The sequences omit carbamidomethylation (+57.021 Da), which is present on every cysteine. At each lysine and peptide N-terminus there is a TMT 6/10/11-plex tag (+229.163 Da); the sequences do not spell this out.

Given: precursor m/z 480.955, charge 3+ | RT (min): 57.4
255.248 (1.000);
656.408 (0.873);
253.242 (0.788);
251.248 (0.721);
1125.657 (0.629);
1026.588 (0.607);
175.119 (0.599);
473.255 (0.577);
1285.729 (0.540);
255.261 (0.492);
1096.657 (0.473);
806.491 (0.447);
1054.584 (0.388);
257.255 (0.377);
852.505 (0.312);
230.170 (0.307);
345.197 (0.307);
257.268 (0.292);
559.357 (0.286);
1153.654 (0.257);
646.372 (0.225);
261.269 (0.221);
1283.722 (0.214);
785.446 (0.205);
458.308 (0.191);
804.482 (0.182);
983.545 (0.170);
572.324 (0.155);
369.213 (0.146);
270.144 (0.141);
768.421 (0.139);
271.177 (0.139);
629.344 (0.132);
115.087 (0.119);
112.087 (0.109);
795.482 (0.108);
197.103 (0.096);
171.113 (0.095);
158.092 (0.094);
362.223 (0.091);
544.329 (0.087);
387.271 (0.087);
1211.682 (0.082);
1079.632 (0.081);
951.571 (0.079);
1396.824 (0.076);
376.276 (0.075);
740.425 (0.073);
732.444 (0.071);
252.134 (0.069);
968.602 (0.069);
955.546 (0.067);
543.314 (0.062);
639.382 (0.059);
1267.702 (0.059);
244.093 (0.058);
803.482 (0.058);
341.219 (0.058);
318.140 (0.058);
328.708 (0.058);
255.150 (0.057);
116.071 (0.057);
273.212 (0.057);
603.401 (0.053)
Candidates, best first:
- DQVGRPTAVIR, 99%
Mods: only the fixed ones | Formula: C59[13C]4H110N19[15N]O18 | Theoretical neutral mass: 1439.8412 Da | Matched intensity: 54% | Backbone bonds with an ion: 10 of 10 | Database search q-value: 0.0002 | Protein: Dihydropyrimidinase (A0A3Q2CQB2) | Position in protein: 476-486 | Protein's organism: Cyprinodon variegatus | Order not fixed by the main ion series: none
Fragment ions: 112.087 -> imm(R-NH3), 158.092 -> y1-NH3, 175.119 -> y1, 230.170 -> tag ion, 252.134 -> internal-PTA-H2O, 270.144 -> internal-PTA, 271.177 -> y2-NH3, 328.708 -> y6^2+, 345.197 -> b1, 369.213 -> internal-PTAV, 387.271 -> y3, 458.308 -> y4, 473.255 -> b2, 544.329 -> a3, 559.357 -> y5, 572.324 -> b3, 629.344 -> b4, 639.382 -> y6-NH3, 656.408 -> y6, 768.421 -> b5-NH3, 785.446 -> b5, 795.482 -> y7-NH3, 852.505 -> y8-NH3, 951.571 -> y9-NH3, 955.546 -> a7, 968.602 -> y9, 983.545 -> b7, 1026.588 -> a8, 1054.584 -> b8, 1079.632 -> y10-NH3, 1096.657 -> y10, 1125.657 -> a9, 1153.654 -> b9

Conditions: Sample source (organism): Cyprinodon variegatus. The sample was digested using trypsin. Acquisition was done on LTQ Orbitrap Elite.